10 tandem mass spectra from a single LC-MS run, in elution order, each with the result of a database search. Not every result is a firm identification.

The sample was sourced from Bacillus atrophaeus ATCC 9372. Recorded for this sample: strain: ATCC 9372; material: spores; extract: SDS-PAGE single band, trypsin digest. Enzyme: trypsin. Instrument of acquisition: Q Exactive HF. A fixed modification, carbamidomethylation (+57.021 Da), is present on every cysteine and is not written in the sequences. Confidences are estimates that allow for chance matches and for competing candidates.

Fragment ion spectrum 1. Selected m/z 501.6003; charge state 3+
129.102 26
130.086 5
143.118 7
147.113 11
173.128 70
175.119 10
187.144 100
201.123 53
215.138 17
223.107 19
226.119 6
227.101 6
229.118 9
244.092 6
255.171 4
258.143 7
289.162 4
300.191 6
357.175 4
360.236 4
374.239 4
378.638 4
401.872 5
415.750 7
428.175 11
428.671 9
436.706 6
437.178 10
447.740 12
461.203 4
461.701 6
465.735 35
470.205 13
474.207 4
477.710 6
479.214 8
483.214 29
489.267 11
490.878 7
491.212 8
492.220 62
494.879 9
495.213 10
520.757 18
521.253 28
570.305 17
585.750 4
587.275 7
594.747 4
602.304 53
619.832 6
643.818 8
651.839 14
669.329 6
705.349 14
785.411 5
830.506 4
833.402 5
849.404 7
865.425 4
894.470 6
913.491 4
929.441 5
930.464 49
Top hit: SLVPEKM(+15.99)EAQVQK (99%)
Precursor mass error: -1.3 ppm | Intensity explained: 40% | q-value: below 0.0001
What each peak is:
mz,ion
129.102,y1-H2O
130.086,y1-NH3
147.113,y1
173.128,a2
201.123,b2
258.143,y2-NH3
300.191,b3
374.239,y3
401.872,y10^3
465.735,b8^2
570.305,y10-CH4SO^2
602.304,y10^2
651.839,y11^2
785.411,y7-CH4SO
849.404,y7
930.464,b8

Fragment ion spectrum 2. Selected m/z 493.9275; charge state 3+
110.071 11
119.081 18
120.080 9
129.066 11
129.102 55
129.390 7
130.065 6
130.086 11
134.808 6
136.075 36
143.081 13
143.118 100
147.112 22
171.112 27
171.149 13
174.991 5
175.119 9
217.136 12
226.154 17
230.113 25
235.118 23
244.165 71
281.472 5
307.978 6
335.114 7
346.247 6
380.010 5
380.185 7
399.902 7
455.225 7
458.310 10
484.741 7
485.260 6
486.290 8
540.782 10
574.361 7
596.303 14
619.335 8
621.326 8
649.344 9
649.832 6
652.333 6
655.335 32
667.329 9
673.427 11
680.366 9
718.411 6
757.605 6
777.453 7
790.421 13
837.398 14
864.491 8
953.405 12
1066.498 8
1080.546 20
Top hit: AVTQSESKYEIPK (99%)
Precursor mass error: -0.7 ppm | Intensity explained: 58% | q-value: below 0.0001
What each peak is:
mz,ion
129.102,y1-H2O
130.086,y1-NH3
136.075,immonium Y
143.118,a2
147.112,y1
171.112,b2
226.154,y2-H2O
230.113,internal TQ
244.165,y2
486.290,y4
540.782,y9^2
596.303,y10-NH3^2
655.335,y11^2
667.329,b12^2
777.453,y6
864.491,y7
1080.546,y9

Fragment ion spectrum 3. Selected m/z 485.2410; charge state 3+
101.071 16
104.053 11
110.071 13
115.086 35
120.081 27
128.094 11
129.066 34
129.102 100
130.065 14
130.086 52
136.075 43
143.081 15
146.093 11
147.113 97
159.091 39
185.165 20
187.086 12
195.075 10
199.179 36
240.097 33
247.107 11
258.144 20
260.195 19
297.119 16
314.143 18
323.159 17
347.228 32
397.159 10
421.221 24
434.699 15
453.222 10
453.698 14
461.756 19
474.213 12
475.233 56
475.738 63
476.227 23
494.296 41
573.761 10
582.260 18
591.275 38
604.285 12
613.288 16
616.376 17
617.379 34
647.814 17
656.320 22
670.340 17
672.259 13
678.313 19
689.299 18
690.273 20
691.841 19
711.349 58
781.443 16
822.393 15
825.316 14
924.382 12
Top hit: AACRTEYDVLQK (90%)
Precursor mass error: -1.3 ppm | Intensity explained: 31% | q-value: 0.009
What each peak is:
mz,ion
101.071,immonium Q
115.086,a2
129.102,y1-H2O
130.086,y1-NH3
136.075,immonium Y
143.081,b2
147.113,y1
258.144,y2-NH3
647.814,y10-NH3^2
656.320,y10^2
689.299,b6
691.841,y11^2
Another precursor seems to contribute: QQGCFSIK (2+, m/z 484.24): y2 260.195, b3 314.143, y3 347.228, y4 494.296, y6 711.349

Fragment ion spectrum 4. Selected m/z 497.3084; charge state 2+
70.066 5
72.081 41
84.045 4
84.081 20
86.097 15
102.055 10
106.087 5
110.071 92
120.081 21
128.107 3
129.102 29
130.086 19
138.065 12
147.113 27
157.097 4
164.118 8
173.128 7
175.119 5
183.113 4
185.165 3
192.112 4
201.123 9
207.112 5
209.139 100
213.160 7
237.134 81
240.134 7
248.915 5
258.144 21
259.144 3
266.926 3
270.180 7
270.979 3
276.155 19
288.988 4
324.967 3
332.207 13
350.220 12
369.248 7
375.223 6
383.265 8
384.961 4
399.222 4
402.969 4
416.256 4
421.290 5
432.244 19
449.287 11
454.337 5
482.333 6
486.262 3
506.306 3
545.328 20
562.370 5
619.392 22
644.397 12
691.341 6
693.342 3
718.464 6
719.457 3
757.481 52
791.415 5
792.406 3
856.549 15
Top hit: HVLVIGVEK (99%)
Precursor mass error: +0.4 ppm | Intensity explained: 81% | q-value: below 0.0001
What each peak is:
mz,ion
72.081,immonium V
84.045,immonium E-H2O
84.081,immonium K-NH3
86.097,immonium L/I
102.055,immonium E
110.071,immonium H
129.102,y1-H2O
130.086,y1-NH3
147.113,y1
157.097,internal GV
185.165,internal VL-CO
209.139,a2
213.160,internal VL
237.134,b2
258.144,y2-H2O
270.180,internal VIG
276.155,y2
332.207,b3-H2O
350.220,b3
369.248,internal VIGV
375.223,y3
383.265,internal LVIG
399.222,internal IGVE
421.290,a4
432.244,y4
449.287,b4
545.328,y5
562.370,b5
619.392,b6
644.397,y6
718.464,b7
757.481,y7
856.549,y8

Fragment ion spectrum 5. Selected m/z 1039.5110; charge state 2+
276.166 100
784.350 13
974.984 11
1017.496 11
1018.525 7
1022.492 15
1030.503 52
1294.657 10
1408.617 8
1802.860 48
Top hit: ERGITISTAHVEYETDTR (60%)
What each peak is:
mz,ion
276.166,y2
784.350,y6
974.984,y17^2
1030.503,precursor-H2O^2
1294.657,b12
1408.617,y12
1802.860,b16

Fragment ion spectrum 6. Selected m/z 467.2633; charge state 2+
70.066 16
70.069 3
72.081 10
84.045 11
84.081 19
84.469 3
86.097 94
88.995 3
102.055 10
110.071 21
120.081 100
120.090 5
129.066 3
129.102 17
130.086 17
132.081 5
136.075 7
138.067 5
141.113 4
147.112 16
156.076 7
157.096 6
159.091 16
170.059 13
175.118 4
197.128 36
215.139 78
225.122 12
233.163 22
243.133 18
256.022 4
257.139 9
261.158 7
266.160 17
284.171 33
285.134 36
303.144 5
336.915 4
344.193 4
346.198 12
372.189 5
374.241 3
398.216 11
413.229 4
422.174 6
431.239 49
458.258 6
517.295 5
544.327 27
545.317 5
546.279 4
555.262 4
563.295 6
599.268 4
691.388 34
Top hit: ELFIFHK (99%)
Precursor mass error: +0.1 ppm | Intensity explained: 78% | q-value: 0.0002
What each peak is:
mz,ion
84.045,immonium E-H2O
84.081,immonium K-NH3
86.097,immonium L/I
102.055,a1
110.071,immonium H
120.081,immonium F
129.102,y1-H2O
130.086,y1-NH3
147.112,y1
215.139,a2
225.122,b2-H2O
233.163,internal LF-CO
243.133,b2
257.139,internal FH-CO
261.158,internal LF
266.160,y2-H2O
284.171,y2
285.134,internal FH
346.198,y5^2
372.189,b3-H2O
374.241,internal LFI
398.216,internal IFH
413.229,y3-H2O
431.239,y3
458.258,precursor-H2O^2
544.327,y4
691.388,y5

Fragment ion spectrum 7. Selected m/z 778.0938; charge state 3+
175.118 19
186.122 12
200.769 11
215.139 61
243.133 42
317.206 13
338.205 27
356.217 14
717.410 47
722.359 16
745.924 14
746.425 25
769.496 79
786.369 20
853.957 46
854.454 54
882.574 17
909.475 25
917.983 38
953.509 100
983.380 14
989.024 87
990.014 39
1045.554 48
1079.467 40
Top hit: ELLAAQGTDTRLTSLFSGKPAR (90%)
Precursor mass error: +2.1 ppm | Intensity explained: 68% | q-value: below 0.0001
What each peak is:
mz,ion
175.118,y1
186.122,internal GK
215.139,a2
243.133,b2
338.205,b3-H2O
356.217,b3
717.410,y13^2
853.957,y16^2
854.454,y16^2 iso1
909.475,y17-NH3^2
917.983,y17^2
953.509,y18^2
989.024,y19^2
1045.554,y20^2

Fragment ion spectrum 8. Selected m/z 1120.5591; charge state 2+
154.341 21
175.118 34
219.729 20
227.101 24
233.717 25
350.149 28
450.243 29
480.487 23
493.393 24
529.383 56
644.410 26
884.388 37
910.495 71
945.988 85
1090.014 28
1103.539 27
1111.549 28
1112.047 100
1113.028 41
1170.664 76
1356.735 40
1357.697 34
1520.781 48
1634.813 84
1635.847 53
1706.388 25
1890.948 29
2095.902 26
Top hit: WYAGKDYADFLHEDLKIR (90%)
Precursor mass error: -1.1 ppm | Intensity explained: 61% | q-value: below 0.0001
What each peak is:
mz,ion
175.118,y1
350.149,b2
529.383,y4
644.410,y5
884.388,b7
910.495,y7
945.988,y16^2
1111.549,precursor-H2O^2
1112.047,precursor-NH3^2
1170.664,y9
1356.735,y11
1634.813,y13
1890.948,y16

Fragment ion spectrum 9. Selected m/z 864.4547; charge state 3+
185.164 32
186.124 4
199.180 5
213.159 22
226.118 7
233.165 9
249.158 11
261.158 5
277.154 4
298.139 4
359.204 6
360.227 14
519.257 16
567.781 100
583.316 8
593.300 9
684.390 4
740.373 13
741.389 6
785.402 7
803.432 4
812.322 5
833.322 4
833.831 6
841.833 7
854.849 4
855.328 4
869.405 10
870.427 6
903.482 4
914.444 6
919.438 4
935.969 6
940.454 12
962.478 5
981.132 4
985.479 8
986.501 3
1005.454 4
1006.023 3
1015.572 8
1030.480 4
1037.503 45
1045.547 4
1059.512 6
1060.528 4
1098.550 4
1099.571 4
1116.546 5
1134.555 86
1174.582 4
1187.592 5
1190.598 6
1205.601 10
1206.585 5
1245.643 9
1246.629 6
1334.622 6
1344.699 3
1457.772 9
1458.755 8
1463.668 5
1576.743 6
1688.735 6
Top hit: IVFIDEGKILEEAPPAEFYASPR (99%)
Precursor mass error: +4.0 ppm | Intensity explained: 67% | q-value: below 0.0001
What each peak is:
mz,ion
185.164,a2
186.124,internal GK
213.159,b2
233.165,internal FI-CO
261.158,internal FI
298.139,internal EAP
359.204,y3
360.227,b3
519.257,y9^2
567.781,y10^2
593.300,y5
740.373,y6
869.405,y7
940.454,y8
1015.572,b9
1037.503,y9
1116.546,y20^2
1134.555,y10
1187.592,y11-H2O
1205.601,y11
1334.622,y12
1457.772,b13
1463.668,y13
1576.743,y14

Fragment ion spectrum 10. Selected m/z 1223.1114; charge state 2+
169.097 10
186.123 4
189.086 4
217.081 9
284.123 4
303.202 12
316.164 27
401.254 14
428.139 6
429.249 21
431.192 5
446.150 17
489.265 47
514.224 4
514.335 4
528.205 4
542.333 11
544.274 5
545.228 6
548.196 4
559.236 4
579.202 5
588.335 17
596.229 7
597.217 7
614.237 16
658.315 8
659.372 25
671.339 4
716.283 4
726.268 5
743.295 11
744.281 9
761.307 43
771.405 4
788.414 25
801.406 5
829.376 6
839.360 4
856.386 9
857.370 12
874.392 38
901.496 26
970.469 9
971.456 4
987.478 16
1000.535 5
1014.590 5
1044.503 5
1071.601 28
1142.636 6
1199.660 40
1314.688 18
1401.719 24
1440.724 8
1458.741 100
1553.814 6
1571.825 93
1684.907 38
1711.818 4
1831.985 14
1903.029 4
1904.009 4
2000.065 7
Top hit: SENDPAFILGSDGAGIIEAVGEGVK (99%)
Precursor mass error: +0.5 ppm | Intensity explained: 88% | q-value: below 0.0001
What each peak is:
mz,ion
169.097,internal PA
189.086,a2
217.081,b2
284.123,internal DPA
303.202,y3
316.164,internal PAF
428.139,b4-H2O
429.249,internal PAFI
431.192,internal DPAF
446.150,b4
489.265,y5
542.333,internal PAFIL
588.335,y6
596.229,b6-H2O
597.217,b6-NH3
614.237,b6
659.372,y7
743.295,b7-H2O
744.281,b7-NH3
761.307,b7
788.414,y8
856.386,b8-H2O
857.370,b8-NH3
874.392,b8
901.496,y9
987.478,b9
1000.535,y21^2
1014.590,y10
1044.503,b10
1071.601,y11
1142.636,y12
1199.660,y13
1314.688,y14
1401.719,y15
1440.724,y16-H2O
1458.741,y16
1553.814,y17-H2O
1571.825,y17
1684.907,y18
1831.985,y19
1903.029,y20
2000.065,y21